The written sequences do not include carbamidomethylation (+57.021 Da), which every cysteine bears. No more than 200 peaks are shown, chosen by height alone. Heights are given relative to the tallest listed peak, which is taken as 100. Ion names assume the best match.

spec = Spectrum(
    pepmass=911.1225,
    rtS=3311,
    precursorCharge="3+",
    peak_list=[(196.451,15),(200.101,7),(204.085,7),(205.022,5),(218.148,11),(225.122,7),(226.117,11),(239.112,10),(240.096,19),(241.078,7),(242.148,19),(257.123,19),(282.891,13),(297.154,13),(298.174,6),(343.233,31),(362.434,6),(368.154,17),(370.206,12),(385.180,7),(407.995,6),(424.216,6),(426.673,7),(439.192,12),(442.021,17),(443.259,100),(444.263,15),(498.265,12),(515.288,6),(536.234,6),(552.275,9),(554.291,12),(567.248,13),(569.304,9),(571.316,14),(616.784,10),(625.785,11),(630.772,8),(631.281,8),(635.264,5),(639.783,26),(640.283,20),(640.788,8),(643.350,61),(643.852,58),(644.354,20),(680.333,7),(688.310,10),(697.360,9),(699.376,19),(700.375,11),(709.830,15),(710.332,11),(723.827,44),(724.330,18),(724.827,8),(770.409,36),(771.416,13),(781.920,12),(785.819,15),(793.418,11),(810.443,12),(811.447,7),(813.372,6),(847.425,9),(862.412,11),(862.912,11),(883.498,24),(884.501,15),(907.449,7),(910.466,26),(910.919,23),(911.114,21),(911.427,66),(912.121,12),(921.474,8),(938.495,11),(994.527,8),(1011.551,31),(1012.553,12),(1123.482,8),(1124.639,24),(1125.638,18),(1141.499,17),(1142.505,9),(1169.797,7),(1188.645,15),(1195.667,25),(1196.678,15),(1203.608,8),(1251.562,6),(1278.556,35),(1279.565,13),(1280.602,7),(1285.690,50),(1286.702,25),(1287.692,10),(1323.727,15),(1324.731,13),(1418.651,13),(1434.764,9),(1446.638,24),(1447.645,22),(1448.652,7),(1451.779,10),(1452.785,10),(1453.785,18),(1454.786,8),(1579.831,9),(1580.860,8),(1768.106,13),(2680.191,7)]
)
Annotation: 343.233 (y3) | 630.772 (b11-H2O++) | 639.783 (b11++) | 640.283 (b11++ iso1) | 640.788 (b11++ iso2) | 643.350 (y13++) | 643.852 (y13++ iso1) | 644.354 (y13++ iso2) | 688.310 (b12++) | 723.827 (b13++) | 724.330 (b13++ iso1) | 724.827 (b13++ iso2) | 911.114 (prec+++) | 1123.482 (b10-H2O) | 1141.499 (b10) | 1142.505 (b10 iso1) | 1188.645 (y12) | 1278.556 (b11) | 1279.565 (b11 iso1) | 1285.690 (y13) | 1286.702 (y13 iso1) | 1418.651 (a13) | 1446.638 (b13) | 1447.645 (b13 iso1) | 1448.652 (b13 iso2) | 1453.785 (y15) | 1454.786 (y15 iso1)
Peptide: NSNQDRPMPTHPAPPSTSATSTLPVK - 60%
Neutral mass: 2730.346 Da

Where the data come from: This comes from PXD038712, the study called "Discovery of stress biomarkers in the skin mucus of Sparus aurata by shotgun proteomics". Sample origin: Sparus aurata. For digestion, trypsin was used. The experiment used Q Exactive as its mass spectrometer.